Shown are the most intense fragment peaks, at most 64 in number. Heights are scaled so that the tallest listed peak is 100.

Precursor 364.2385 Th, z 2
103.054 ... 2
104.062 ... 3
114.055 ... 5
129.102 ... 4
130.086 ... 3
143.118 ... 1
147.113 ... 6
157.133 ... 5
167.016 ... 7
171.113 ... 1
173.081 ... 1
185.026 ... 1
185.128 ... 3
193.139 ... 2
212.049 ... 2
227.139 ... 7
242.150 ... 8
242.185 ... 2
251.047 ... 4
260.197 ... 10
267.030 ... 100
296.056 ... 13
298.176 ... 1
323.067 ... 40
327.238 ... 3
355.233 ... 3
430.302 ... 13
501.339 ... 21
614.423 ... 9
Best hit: [+42.0106]-ALAGILK (0.99)
Mods: acetylation on the N-terminus
Error: -2.1 ppm
Share of listed intensity explained: 33%
Bond coverage: 5 of 6
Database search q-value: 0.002
Neutral mass: 726.462 Da
Residues whose order the peaks leave open: G4-I5
Matched peaks: {"114.055": "b1", "129.102": "y1-H2O", "130.086": "y1-NH3", "147.113": "y1", "227.139": "b2", "242.150": "internal LAG", "242.185": "y2-H2O", "260.197": "y2", "298.176": "b3", "355.233": "p-H2O++", "430.302": "y4", "501.339": "y5", "614.423": "y6"}

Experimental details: The biological source of the sample is Danio rerio. Conditions of this sample: material: larval heads. Peptides were generated by digestion with trypsin. Spectra were acquired on Q Exactive. The software merged each recognised isotope cluster into one peak at charge 1.